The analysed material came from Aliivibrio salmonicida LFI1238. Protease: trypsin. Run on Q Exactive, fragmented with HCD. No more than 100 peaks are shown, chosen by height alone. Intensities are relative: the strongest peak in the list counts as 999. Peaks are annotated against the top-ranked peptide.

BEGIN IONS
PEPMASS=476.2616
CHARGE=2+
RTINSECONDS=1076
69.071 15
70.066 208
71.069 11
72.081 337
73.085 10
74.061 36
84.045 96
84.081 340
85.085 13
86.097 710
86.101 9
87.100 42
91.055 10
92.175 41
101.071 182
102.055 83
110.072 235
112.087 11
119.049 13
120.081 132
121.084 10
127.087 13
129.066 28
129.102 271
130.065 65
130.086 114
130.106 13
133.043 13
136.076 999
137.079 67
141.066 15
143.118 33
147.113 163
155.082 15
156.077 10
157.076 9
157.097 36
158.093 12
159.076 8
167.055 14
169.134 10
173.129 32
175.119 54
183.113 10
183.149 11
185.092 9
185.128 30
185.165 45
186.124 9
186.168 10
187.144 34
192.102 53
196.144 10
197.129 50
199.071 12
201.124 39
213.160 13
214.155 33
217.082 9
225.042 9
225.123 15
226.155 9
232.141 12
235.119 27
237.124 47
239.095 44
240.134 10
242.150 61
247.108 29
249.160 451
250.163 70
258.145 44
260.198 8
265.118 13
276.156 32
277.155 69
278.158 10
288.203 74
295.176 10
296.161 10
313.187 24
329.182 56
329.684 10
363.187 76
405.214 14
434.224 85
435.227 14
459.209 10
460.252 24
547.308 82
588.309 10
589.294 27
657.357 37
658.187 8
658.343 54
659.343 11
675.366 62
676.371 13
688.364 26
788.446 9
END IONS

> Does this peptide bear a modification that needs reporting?
None.

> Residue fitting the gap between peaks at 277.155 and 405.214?
It works out to 128.059, which fits glutamine (Q) (residue mass 128.059).

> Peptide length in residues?
Length: 8 residues.

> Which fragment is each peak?
y1+ 147.113 | y2+ 276.156 | y3+ 363.187 | y4+ 434.224 | y5+ 547.308 | y6+ 675.366 | y7+ 788.446 | b2+ 277.155 | b3+ 405.214 | y1-H2O+ 129.102 | y1-NH3+ 130.086 | y2-H2O+ 258.145 | y6-H2O+ 657.357 | y6-NH3+ 658.343 | y6-H2O++ 329.182 | a2+ 249.160 | internal AS-H2O 141.066 | internal AS 159.076 | internal IA 185.128 | internal SE-H2O 199.071 | internal LQ-CO 214.155 | internal SE 217.082 | internal LQ 242.150 | internal QIA 313.187 | imm(E-H2O) 84.045 | imm(K-NH3) 84.081 | imm(L/I) 86.097 | imm(Q) 101.071 | imm(E) 102.055 | imm(Y) 136.076 | imm(K-NH3) isotope 85.085 | imm(L/I) isotope 87.100 | y1-H2O+ isotope 130.106 | imm(Y) isotope 137.079 | a2+ isotope 250.163 | b2+ isotope 278.158 | y6-H2O++ isotope 329.684 | y4+ isotope 435.227 | y6-NH3+ isotope 659.343 | y6+ isotope 676.371

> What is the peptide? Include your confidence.
- YLQIASEK [99%]

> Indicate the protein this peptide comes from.
Outer membrane protein (VSAL_I1864, B6ENQ5), residues 76 to 83.

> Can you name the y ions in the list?
y1, y2, y3, y4, y5, y6 and y7.

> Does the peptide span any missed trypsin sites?
No site was missed.

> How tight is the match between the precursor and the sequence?
Theory gives m/z 476.2609; the error is then +1.4 ppm.